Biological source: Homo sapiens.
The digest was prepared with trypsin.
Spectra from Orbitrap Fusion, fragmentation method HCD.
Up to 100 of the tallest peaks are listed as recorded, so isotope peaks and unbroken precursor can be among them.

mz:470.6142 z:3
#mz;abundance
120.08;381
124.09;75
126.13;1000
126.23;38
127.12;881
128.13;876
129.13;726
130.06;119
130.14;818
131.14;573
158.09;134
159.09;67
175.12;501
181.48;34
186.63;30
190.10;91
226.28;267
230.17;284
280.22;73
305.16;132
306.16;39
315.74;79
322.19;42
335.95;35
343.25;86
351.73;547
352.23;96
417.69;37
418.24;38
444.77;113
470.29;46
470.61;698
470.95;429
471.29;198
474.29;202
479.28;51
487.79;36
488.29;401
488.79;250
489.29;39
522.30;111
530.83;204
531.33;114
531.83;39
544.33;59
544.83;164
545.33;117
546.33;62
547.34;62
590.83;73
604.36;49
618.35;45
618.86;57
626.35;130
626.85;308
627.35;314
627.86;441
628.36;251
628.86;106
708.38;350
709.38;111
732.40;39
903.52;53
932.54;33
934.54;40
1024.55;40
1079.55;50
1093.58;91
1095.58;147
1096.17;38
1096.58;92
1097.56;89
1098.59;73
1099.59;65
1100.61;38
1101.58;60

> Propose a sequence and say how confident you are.
[TMT6plex]-K[TMT6plex]DWSLFR
Reliability: high

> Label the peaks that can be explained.
y1 at 175.12; y2 at 322.19; y4 at 522.30; y5 at 708.38; b2++ at 351.73; b3++ at 444.77; b4++ at 488.29; b5++ at 544.83; b6++ at 618.35; y1-NH3 at 158.09; y2-NH3 at 305.16; y3-NH3 at 418.24; b4-H2O++ at 479.28; precursor+++ at 470.61; imm. F at 120.08; imm. W at 159.09; cleaved tag at 230.17; reporter ion at 126.13; reporter ion at 127.12; reporter ion at 128.13; reporter ion at 129.13; reporter ion at 130.14; reporter ion at 131.14; y2-NH3 M+1 at 306.16; b2++ M+1 at 352.23; precursor+++ M+1 at 470.95; precursor+++ M+2 at 471.29; b4++ M+1 at 488.79; b4++ M+2 at 489.29; b5++ M+1 at 545.33; b6++ M+1 at 618.86; y5 M+1 at 709.38

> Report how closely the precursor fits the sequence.
Compared with the calculated m/z (470.6150), the error amounts to -1.8 ppm.

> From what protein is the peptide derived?
GPI-anchor transamidase component PIGT (PIGT, Q969N2), residues 256 to 262.

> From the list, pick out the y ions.
y1, y2, y4 and y5.